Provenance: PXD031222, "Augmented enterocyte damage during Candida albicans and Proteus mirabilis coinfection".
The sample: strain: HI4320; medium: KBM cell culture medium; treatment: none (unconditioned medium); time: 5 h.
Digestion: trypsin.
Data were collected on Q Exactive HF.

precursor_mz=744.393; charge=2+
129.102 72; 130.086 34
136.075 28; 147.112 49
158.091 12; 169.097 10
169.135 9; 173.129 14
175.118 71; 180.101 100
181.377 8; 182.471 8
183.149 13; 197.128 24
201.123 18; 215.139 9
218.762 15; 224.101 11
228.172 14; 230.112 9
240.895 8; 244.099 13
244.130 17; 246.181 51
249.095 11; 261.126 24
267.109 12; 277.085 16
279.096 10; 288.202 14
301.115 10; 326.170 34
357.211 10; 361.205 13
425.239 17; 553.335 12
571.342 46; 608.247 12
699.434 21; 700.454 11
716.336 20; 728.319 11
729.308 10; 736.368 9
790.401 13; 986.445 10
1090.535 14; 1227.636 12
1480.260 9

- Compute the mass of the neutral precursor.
  1486.771 Da [(m/z − 1.00728) × 2].

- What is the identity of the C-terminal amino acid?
  Lysine [K].

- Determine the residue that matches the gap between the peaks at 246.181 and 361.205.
  Delta = 115.024; match: aspartate (D) (residue mass 115.027).

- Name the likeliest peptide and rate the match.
  IM[+15.9949]ENGEVKPLDVK [0.99]

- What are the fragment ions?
  - 147.112: y1 +K
- 246.181: y2 +V
- 361.205: y3 +D
- 571.342: y5 +PL
- 699.434: y6 +K
- 1227.636: y11
- 261.126: b2 +IM[+15.9949]
- 129.102: y1-H2O
- 130.086: y1-NH3
- 228.172: y2-H2O
- 553.335: y5-H2O
- 197.128: b2-CH4SO
- 326.170: b3-CH4SO
- 301.115: ENG internal
- 357.211: EVK internal
- 425.239: PLDV internal

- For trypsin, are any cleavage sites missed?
  No missed cleavages.

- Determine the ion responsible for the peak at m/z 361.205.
  The peak at m/z 361.205 is assigned to y3, which represents the last 3 residues (DVK), charge 1+.

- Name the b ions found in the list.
  b2.